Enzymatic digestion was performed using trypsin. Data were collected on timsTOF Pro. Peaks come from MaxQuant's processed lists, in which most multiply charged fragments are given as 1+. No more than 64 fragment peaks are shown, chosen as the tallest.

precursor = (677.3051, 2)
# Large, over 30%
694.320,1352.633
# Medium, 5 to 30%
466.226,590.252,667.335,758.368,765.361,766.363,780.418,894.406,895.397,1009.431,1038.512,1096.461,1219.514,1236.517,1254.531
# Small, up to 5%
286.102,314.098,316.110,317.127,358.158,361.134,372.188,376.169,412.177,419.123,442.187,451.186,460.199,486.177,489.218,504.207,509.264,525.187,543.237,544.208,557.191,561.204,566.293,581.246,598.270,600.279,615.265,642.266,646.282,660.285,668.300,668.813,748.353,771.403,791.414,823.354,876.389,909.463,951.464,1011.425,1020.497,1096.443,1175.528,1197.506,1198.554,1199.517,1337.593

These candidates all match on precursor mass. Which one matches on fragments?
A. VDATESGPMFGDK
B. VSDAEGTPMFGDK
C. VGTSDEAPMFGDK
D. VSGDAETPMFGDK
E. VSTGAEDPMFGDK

Which one? C, VGTSDEAPMFGDK.

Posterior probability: 0.99
Ions assigned:
694.320	y6
1009.431	y9
1096.461	y10
1236.517	y12-H2O
765.361	y7
466.226	y4
1254.531	y12
894.406	y8
590.252	y11-H2O++
376.169	internal-PMF
668.300	precursor-H2O++
642.266	b7-H2O
460.199	b5
361.134	internal-GTSD
1197.506	y11
876.389	y8-H2O
660.285	b7
442.187	b5-H2O